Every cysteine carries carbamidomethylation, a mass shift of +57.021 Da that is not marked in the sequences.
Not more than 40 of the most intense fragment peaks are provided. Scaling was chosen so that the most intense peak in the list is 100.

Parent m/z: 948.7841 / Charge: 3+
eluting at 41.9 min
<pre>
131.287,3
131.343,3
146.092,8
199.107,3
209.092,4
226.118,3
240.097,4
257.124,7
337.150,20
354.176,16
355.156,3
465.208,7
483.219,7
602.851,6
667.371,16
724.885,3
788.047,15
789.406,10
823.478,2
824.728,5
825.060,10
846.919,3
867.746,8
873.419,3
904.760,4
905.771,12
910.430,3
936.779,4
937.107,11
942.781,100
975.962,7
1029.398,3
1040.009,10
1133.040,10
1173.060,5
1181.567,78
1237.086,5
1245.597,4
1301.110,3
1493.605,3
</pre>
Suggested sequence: EPQQPGEKEEDEDEQPRPIPFPRP, probability 90%
Formula: C123H186N34O44 | Calculated monoisotopic mass: 2843.3362 Da | Error: -2.0 ppm | Intensity explained: 81% | Bonds covered: 13 of 23 | Order not fixed by the main ion series: G6-E7, Q15-R17, P18-P24
Peak identities: 823.48 is y7 | 602.85 is y10(2+) | 667.37 is y11(2+) | 724.89 is y12(2+) | 789.41 is y13(2+) | 846.92 is y14(2+) | 975.96 is y16(2+) | 1040.01 is y17(2+) | 1133.04 is y19(2+) | 1181.57 is y20(2+) | 1245.60 is y21(2+) | 873.42 is y22(3+) | 905.77 is y23(3+) | 355.16 is b3 | 483.22 is b4 | 1173.06 is y20-NH3(2+) | 1237.09 is y21-NH3(2+) | 1301.11 is y22-NH3(2+) | 209.09 is b2-H2O | 337.15 is b3-H2O | 465.21 is b4-H2O | 1493.61 is b13-H2O | 199.11 is a2 | 942.78 is precursor-H2O(3+) | 226.12 is internal-PQ | 257.12 is internal-QQ | 354.18 is internal-PQQ

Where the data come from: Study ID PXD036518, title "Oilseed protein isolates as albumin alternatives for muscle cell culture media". The sample: organism: Glycine max; material: soybean protein isolate; extract: alkaline extraction, acid precipitation, soluble at pH 7.2, ultrafiltration 3 kDa. Cleavage enzyme: trypsin. These are HCD spectra acquired on Orbitrap Exploris 480.